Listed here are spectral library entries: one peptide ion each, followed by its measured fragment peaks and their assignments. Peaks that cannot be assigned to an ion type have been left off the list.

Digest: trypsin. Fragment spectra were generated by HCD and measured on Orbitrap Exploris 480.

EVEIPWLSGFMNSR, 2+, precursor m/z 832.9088
(120.081 763) [imm(F)];
(159.092 332) [imm(W)];
(175.120 506) [y1];
(201.123 1870) [a2];
(211.108 1747) [b2-H2O];
(215.139 216) [int EI-CO];
(229.118 1919) [b2];
(243.135 337) [int EI];
(246.092 159) [int MN];
(256.145 711) [int PW-CO];
(284.139 1185) [int PW];
(330.167 166) [a3];
(340.151 1043) [b3-H2O];
(358.161 3235) [b3];
(397.226 305) [int IPW];
(484.255 171) [int PWLS];
(507.237 247) [y4];
(597.793 579) [y10++];
(654.307 206) [y5];
(711.322 543) [y6];
(754.388 169) [b6];
(798.356 1913) [y7];
(911.430 1702) [y8];
(1097.512 770) [y9];
(1176.568 327) [y10-H2O];
(1177.539 514) [y10-NH3];
(1194.571 10000) [y10];
(1307.661 373) [y11];
(1436.709 377) [y12]
ID confidence: 99%

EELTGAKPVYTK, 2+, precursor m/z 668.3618
(129.066 545) [int GA];
(129.102 4993) [y1-H2O];
(130.086 1804) [y1-NH3];
(136.076 10000) [imm(Y)];
(147.113 3083) [y1];
(169.133 792) [int PV-CO];
(187.144 664) [int LT-CO];
(197.128 2092) [int PV];
(200.139 437) [int AK];
(215.138 1865) [int LT];
(225.122 319) [int EL-H2O];
(230.150 613) [y2-H2O];
(231.097 2634) [a2];
(241.082 1552) [b2-H2O];
(243.133 1694) [int EL];
(248.160 2915) [y2];
(259.092 5103) [b2];
(325.224 303) [int KPV];
(354.166 668) [b3-H2O];
(358.209 352) [int TGAK];
(360.191 1093) [int PVY];
(372.176 1854) [b3];
(411.224 1909) [y3];
(432.252 564) [y8++];
(455.209 675) [b4-H2O];
(461.239 622) [int PVYT];
(473.221 256) [b4];
(482.776 1866) [y9++];
(488.286 638) [int KPVY];
(510.294 257) [y4];
(512.233 387) [b5-H2O];
(539.316 1307) [y10++];
(583.272 378) [b6-H2O];
(589.335 1019) [y5-H2O];
(594.834 508) [y11-H2O++];
(595.323 434) [y11-NH3++];
(601.280 331) [b6];
(603.840 853) [y11++];
(607.344 6509) [y5];
(659.356 1487) [p-H2O++];
(735.438 1510) [y6];
(806.477 837) [y7];
(845.483 466) [y8-H2O];
(863.499 4666) [y8];
(907.488 308) [b9-H2O];
(925.498 300) [b9];
(946.539 497) [y9-H2O];
(964.545 5688) [y9];
(1059.615 268) [y10-H2O];
(1077.630 2095) [y10];
(1088.558 293) [b10];
(1206.671 979) [y11];
(1335.711 742) [p]
ID confidence: 99%